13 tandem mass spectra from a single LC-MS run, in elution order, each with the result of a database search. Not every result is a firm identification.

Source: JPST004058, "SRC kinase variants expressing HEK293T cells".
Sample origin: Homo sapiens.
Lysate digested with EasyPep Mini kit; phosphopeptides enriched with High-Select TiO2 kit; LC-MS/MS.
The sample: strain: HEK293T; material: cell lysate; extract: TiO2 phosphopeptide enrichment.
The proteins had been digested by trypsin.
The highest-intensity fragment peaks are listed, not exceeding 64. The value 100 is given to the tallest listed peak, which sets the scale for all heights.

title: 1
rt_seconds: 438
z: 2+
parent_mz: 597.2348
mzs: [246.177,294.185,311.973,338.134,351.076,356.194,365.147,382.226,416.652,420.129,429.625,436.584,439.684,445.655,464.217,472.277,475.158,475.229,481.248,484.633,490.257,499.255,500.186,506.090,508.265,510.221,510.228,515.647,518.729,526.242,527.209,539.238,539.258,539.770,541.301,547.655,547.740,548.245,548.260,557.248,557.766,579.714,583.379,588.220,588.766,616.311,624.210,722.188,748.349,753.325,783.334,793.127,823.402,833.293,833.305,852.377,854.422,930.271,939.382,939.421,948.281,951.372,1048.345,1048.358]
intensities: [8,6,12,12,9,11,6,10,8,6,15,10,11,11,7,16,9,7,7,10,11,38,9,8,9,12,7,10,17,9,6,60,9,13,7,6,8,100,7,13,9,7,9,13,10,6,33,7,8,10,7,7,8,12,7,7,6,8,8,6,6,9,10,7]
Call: S[Phospho]RSGSS[Phospho]PEVK
Probability: 0.35
Alternative assignments: SRS[Phospho]GSS[Phospho]PEVK - 0.25; SRSGS[Phospho]S[Phospho]PEVK - 0.15; S[Phospho]RS[Phospho]GSSPEVK - 0.05; something else - 0.20
Positional isomers that this scan does not fully resolve.
Assignments under the best match: 246.177 y2+, 472.277 y4+, 541.301 y5-H3PO4+, 548.245 precursor-H3PO4++, 588.220 precursor-H2O++, 624.210 b6-H3PO4+, 722.188 b6+, 783.334 y7+, 930.271 b8-H2O+, 948.281 b8+

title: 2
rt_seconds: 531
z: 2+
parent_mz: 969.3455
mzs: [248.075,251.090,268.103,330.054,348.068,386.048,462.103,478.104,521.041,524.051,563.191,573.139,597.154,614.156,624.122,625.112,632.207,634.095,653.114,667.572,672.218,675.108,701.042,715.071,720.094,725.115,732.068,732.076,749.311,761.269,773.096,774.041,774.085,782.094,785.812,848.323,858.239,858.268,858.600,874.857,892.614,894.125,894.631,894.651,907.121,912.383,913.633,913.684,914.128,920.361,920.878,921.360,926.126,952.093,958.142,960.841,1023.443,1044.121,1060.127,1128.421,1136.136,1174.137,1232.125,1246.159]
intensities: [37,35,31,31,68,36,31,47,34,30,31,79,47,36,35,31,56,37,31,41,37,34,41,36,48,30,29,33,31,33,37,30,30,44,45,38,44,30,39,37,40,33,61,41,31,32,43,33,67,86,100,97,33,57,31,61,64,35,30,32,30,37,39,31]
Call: SGGSGGC[Carbamidomethyl]S[Phospho]GAGGASNC[Carbamidomethyl]GTGSGR
Probability: 0.25
Alternative assignments: SGGSGGC[Carbamidomethyl]SGAGGASNC[Carbamidomethyl]GTGS[Phospho]GR - 0.15; SGGSGGC[Carbamidomethyl]SGAGGAS[Phospho]NC[Carbamidomethyl]GTGSGR - 0.10; SGGSGGC[Carbamidomethyl]SGAGGASNC[Carbamidomethyl]GT[Phospho]GSGR - 0.05; something else - 0.45
Positional isomers that this scan does not fully resolve.
Assignments under the best match: 563.191 b7+, 632.207 b8-H3PO4+, 848.323 y20-H3PO4++, 858.239 b10+, 920.361 precursor-H3PO4++, 960.841 precursor-NH3++, 1023.443 y11+

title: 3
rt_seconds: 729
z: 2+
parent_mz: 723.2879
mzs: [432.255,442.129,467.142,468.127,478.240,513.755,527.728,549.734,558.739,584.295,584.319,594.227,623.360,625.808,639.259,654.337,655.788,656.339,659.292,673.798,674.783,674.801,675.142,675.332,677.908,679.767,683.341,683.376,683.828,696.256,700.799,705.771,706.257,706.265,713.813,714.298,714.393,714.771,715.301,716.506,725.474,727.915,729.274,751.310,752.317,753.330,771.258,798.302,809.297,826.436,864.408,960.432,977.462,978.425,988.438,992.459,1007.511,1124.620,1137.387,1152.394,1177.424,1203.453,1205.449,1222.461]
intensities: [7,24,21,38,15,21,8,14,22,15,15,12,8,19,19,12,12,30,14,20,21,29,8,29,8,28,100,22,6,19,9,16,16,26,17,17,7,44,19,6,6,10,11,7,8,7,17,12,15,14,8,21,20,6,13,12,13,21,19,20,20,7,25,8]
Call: SHY[Phospho]NINC[Carbamidomethyl]NSTR
Probability: 0.99
Assignments: 468.127 b3+, 679.767 y10++, 714.771 precursor-NH3++, 751.310 y6+, 809.297 b6+, 864.408 y7+, 960.432 y8-H2O+, 978.425 y8+, 1152.394 b9-H2O+, 1203.453 y9-H2O+

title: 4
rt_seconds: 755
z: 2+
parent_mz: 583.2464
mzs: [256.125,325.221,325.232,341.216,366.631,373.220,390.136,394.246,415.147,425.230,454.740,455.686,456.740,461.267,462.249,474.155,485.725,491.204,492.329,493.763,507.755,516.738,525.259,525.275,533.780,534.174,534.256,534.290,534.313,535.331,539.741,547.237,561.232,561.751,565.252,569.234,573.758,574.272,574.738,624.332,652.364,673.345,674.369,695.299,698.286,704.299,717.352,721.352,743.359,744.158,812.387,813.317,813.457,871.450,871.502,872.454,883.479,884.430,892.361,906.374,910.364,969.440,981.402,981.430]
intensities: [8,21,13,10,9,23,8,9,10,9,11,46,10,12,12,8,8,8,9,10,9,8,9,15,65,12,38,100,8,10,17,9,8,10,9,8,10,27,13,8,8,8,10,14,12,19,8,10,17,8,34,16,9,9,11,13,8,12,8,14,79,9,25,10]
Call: SPAPDSAS[Phospho]PTR
Probability: 0.80
Alternative assignments: SPAPDS[Phospho]ASPTR - 0.15
Positional isomers that this scan does not fully resolve.
Assignments under the best match: 373.220 y3+, 455.686 y8++, 491.204 y9++, 534.256 precursor-H3PO4++, 574.738 precursor-NH3++, 695.299 b8-H3PO4+, 698.286 y6+, 812.387 y8-H3PO4+, 813.317 y7+, 892.361 y8-H2O+, 910.364 y8+, 981.402 y9+

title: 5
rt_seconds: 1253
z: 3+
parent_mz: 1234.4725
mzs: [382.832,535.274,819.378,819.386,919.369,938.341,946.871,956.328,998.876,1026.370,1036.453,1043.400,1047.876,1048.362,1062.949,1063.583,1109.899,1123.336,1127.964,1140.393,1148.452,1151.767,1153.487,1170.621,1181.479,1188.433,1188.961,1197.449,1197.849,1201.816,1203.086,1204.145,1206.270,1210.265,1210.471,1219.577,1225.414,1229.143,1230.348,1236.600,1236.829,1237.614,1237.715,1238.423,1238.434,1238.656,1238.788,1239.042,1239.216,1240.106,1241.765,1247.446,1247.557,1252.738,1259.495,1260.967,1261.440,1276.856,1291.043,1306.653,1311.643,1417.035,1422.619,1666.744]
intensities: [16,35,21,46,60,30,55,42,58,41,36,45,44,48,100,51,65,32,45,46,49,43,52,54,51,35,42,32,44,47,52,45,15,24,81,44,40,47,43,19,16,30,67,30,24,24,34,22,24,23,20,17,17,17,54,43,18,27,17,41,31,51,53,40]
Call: KEGGGDSS[Phospho]ASS[Phospho]PTEEEQEQGEIGAC[Carbamidomethyl]SDEGTAQEGK
Probability: 0.15
Alternative assignments: KEGGGDS[Phospho]SASS[Phospho]PTEEEQEQGEIGAC[Carbamidomethyl]SDEGTAQEGK - 0.15; KEGGGDS[Phospho]S[Phospho]ASSPTEEEQEQGEIGAC[Carbamidomethyl]SDEGTAQEGK - 0.10; KEGGGDSSAS[Phospho]S[Phospho]PTEEEQEQGEIGAC[Carbamidomethyl]SDEGTAQEGK - 0.10; something else - 0.50
Positional isomers that this scan does not fully resolve.
Assignments under the best match: 819.386 y8+, 938.341 b10-H2O+, 956.328 b10+, 1123.336 b11+, 1140.393 b21++, 1181.479 y11+, 1188.433 b22-NH3++, 1201.816 precursor-H3PO4+++, 1260.967 b24++, 1417.035 y26++, 1422.619 y14+

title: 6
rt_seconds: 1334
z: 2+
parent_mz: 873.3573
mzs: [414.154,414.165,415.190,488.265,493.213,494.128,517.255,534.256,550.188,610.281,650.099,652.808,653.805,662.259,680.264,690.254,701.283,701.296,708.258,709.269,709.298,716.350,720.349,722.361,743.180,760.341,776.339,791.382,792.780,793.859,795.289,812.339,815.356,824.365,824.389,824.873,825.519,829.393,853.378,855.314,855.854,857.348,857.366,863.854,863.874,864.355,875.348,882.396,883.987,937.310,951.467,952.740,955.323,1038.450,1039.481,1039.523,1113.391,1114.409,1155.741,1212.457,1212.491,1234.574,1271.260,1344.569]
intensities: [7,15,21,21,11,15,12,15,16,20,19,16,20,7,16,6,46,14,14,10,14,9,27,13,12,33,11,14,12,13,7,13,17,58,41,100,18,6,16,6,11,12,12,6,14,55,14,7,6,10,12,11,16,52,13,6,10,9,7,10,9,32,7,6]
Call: AGTDS[Phospho]PVSC[Carbamidomethyl]ASVTEER
Probability: 0.90
Alternative assignments: AGT[Phospho]DSPVSC[Carbamidomethyl]ASVTEER - 0.05
Positional isomers that this scan does not fully resolve.
Assignments under the best match: 414.165 b5-H3PO4+, 415.190 y3-H2O+, 494.128 b5-H2O+, 534.256 y4+, 610.281 b7-H3PO4+, 680.264 a7+, 690.254 b7-H2O+, 701.296 y12++, 708.258 b7+, 720.349 y6+, 760.341 y14-H3PO4++, 791.382 y7+, 795.289 b8+, 824.365 precursor-H3PO4++, 824.873 precursor-H3PO4++ isotope, 857.348 b9-H3PO4+, 864.355 precursor-H2O++, 937.310 b9-H2O+, 955.323 b9+, 1038.450 y9+, 1113.391 b11+, 1212.457 b12+, 1234.574 y11+, 1344.569 b14-H3PO4+

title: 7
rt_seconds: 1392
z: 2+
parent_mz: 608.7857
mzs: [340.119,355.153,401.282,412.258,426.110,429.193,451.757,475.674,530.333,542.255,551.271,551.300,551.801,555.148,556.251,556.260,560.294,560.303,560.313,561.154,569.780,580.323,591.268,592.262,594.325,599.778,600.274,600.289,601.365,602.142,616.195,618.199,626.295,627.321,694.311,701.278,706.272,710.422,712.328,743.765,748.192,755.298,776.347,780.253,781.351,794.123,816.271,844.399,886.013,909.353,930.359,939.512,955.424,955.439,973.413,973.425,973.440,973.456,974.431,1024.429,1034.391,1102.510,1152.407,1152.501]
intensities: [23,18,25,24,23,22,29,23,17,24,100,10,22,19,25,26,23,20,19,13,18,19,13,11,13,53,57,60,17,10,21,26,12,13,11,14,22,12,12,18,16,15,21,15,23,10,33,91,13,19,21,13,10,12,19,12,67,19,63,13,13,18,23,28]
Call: DKEY[Phospho]AEIIR
Probability: 0.99
Assignments: 401.282 y3+, 530.333 y4+, 542.255 y8-H2O++, 551.271 y8++, 599.778 precursor-H2O++, 600.274 precursor-NH3++, 601.365 y5+, 616.195 b4+, 816.271 b6+, 844.399 y6+, 955.424 y7-H2O+, 973.440 y7+, 1024.429 b8-H2O+

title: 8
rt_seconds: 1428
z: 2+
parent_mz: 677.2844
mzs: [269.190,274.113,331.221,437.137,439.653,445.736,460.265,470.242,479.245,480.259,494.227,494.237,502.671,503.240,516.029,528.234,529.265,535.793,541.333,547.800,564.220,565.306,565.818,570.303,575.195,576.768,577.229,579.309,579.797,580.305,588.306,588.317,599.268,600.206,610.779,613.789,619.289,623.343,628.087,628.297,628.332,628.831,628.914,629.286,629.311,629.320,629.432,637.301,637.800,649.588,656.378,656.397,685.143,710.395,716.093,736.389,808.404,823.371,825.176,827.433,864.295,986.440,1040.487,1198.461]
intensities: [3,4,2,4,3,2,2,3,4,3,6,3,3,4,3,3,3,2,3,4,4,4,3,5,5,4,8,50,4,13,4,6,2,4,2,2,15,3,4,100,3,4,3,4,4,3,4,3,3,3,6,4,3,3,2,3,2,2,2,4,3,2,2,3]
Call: SLSY[Phospho]S[Phospho]PVERR
Probability: 0.45
Alternative assignments: SLS[Phospho]YS[Phospho]PVERR - 0.25; SLS[Phospho]Y[Phospho]SPVERR - 0.25
Positional isomers that this scan does not fully resolve.
Assignments under the best match: 331.221 y2+, 460.265 y3+, 528.234 y8-H3PO4++, 577.229 y8++, 600.206 b5-H3PO4+, 628.297 precursor-H3PO4++, 656.378 y5+, 823.371 y6+

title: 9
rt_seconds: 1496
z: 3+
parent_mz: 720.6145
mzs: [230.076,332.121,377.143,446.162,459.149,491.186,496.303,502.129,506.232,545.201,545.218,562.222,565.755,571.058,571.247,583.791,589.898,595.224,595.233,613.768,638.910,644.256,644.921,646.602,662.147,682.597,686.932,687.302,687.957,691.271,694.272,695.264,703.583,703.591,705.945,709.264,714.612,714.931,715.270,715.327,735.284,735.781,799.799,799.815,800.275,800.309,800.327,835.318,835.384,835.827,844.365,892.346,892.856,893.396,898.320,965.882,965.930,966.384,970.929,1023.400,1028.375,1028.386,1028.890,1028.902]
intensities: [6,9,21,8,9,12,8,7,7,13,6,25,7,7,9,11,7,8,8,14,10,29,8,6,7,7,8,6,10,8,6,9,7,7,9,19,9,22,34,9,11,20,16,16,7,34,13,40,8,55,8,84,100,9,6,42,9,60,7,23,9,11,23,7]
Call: NDFNAEY[Phospho]SEY[Phospho]RDLHAR
Probability: 0.99
Assignments: 230.076 b2+, 377.143 b3+, 491.186 b4+, 496.303 y4+, 545.201 b5-NH3+, 562.222 b5+, 595.233 y13+++, 613.768 y9++, 644.256 y14+++, 682.597 y15+++, 687.957 precursor-H3PO4+++, 691.271 b6+, 714.612 precursor-H2O+++, 714.931 precursor-NH3+++, 715.270 precursor-NH3+++ isotope, 735.284 y10++, 799.799 y11++, 835.318 y12++, 835.827 y12++ isotope, 892.346 y13++, 892.856 y13++ isotope, 965.882 y14++, 966.384 y14++ isotope, 1023.400 y15++

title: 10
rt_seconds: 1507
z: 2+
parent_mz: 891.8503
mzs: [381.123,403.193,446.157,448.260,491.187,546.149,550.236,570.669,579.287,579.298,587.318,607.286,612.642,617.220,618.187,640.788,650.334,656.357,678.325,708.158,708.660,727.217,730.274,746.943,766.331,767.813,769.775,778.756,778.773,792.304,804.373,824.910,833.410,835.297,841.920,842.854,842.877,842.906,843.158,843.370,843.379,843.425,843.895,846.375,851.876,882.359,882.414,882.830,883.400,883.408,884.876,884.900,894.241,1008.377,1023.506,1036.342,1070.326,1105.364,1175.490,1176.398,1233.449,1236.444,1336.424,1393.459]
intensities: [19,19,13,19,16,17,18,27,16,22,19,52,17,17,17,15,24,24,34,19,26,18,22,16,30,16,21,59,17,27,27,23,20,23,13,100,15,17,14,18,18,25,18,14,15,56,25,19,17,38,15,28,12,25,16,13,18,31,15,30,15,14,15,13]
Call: LLYGC[Carbamidomethyl]AGSDS[Phospho]EC[Carbamidomethyl]SAGR
Probability: 0.60
Alternative assignments: LLYGC[Carbamidomethyl]AGS[Phospho]DSEC[Carbamidomethyl]SAGR - 0.25; something else - 0.15
Positional isomers that this scan does not fully resolve.
Assignments under the best match: 381.123 internal-YGC[Carbamidomethyl], 550.236 y5+, 607.286 b5+, 650.334 a6+, 678.325 b6+, 778.756 y14++, 804.373 b8-H2O+, 835.297 y15++, 842.854 precursor-H3PO4++, 882.830 precursor-H2O++, 1105.364 y10+, 1176.398 y11+, 1233.449 b11+, 1336.424 y12+, 1393.459 b12+

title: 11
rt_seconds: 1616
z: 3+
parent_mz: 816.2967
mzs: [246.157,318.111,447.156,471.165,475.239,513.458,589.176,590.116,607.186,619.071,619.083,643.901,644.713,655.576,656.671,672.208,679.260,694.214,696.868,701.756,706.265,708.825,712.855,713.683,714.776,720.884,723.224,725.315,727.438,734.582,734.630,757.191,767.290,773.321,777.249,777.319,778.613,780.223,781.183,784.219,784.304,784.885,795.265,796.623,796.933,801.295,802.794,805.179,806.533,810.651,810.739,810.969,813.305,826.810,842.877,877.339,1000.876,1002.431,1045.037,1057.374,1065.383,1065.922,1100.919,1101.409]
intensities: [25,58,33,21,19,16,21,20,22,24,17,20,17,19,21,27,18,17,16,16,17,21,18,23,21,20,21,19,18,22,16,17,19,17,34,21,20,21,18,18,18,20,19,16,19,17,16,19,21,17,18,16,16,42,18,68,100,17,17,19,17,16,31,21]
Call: DMAEC[Carbamidomethyl]STPLPEDC[Carbamidomethyl]S[Phospho]PTHS[Phospho]PR
Probability: 0.65
Alternative assignments: DMAEC[Carbamidomethyl]STPLPEDC[Carbamidomethyl]S[Phospho]PT[Phospho]HSPR - 0.10; DMAEC[Carbamidomethyl]STPLPEDC[Carbamidomethyl]SPT[Phospho]HS[Phospho]PR - 0.10
Positional isomers that this scan does not fully resolve.
Assignments under the best match: 318.111 b3+, 447.156 b4+, 471.165 y7++, 589.176 b5-H2O+, 607.186 b5+, 694.214 b6+, 777.249 b7-H2O+, 795.265 b7+, 826.810 y13++, 877.339 y14++, 1000.876 y16++, 1065.383 y17++, 1100.919 y18++

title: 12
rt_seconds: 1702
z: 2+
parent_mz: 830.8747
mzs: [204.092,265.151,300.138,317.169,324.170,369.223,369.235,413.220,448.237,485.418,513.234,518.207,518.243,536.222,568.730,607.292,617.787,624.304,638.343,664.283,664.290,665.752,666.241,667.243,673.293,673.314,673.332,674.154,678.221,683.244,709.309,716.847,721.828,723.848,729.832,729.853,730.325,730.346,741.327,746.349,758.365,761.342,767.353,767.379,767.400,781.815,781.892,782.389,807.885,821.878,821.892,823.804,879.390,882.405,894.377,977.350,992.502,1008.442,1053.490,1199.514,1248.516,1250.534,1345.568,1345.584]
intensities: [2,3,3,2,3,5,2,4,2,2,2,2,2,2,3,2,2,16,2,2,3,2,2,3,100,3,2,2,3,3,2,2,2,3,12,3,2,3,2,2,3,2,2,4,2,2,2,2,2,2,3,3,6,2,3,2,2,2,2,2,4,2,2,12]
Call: MALPPQEDATAS[Phospho]PPR
Probability: 0.98
Assignments: 369.223 y3+, 413.220 b4+, 518.207 y4-H2O+, 536.222 y4+, 624.304 y12-H3PO4++, 638.343 b6+, 664.290 y12-H2O++, 673.293 y12++, 729.832 y13++, 761.342 y7-H2O+, 767.379 b7+, 781.892 precursor-H3PO4++, 782.389 precursor-H3PO4++ isotope, 821.878 precursor-H2O++, 882.405 b8+, 894.377 y8+, 1053.490 y10-H3PO4+, 1248.516 y11+, 1345.584 y12+

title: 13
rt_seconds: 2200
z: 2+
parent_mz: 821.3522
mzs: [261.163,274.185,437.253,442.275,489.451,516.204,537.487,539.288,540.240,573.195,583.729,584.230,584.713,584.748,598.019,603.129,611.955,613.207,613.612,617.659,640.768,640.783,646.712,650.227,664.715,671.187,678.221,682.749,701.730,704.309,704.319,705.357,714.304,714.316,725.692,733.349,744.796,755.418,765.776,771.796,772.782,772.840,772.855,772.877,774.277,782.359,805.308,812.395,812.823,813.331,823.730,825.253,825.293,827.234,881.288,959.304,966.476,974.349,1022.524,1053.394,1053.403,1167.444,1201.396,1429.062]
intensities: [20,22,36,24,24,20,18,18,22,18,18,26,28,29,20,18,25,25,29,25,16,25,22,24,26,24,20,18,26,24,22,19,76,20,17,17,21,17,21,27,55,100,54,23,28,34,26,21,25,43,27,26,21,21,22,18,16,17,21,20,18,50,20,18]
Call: DVFLNGSY[Phospho]NDYVR
Probability: 0.85
Alternative assignments: DVFLNGS[Phospho]YNDYVR - 0.15
Positional isomers that this scan does not fully resolve.
Assignments under the best match: 274.185 y2+, 437.253 y3+, 584.230 y9++, 640.768 y10++, 705.357 a7+, 714.304 y11++, 733.349 b7+, 812.823 precursor-NH3++, 813.331 precursor-NH3++ isotope, 1053.403 y8+, 1167.444 y9+